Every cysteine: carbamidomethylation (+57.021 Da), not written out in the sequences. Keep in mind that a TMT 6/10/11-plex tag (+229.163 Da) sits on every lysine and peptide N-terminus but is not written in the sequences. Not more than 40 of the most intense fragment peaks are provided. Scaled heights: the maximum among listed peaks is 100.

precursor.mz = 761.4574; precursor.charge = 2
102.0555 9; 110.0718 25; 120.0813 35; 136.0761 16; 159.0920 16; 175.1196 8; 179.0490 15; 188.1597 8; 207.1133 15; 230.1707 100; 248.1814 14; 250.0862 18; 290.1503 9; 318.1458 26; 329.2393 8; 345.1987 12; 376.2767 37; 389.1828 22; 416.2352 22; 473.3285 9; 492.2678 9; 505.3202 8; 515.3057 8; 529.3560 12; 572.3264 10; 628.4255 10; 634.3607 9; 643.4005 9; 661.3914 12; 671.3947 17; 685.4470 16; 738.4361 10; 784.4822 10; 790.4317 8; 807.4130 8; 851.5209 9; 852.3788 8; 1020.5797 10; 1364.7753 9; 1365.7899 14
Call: GEVGVLFTNK - secure, 99%
Mods: only the fixed ones
Molecular formula: C64[13C]8H118N14[15N]2O19
Precursor mass error: +2.2 ppm
Share of listed intensity explained: 44%
Protein: Ribosome assembly factor mrt4 (MRTO4, I3KA58)
Order taken from the database: G1-E2, F7-N9
Peaks accounted for:
102.06  imm(E)
120.08  imm(F)
230.17  tag ion
376.28  y1
416.24  b2
515.31  b3
572.33  b4
643.40  a5
671.39  b5
738.44  y4
784.48  b6
851.52  y5

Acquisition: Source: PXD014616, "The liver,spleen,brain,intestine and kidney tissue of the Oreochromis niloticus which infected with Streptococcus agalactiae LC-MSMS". The sample originates from Oreochromis niloticus niloticus. Conditions of this sample: fraction: 5. Proteolytic enzyme: trypsin. Acquisition: HCD on Q Exactive.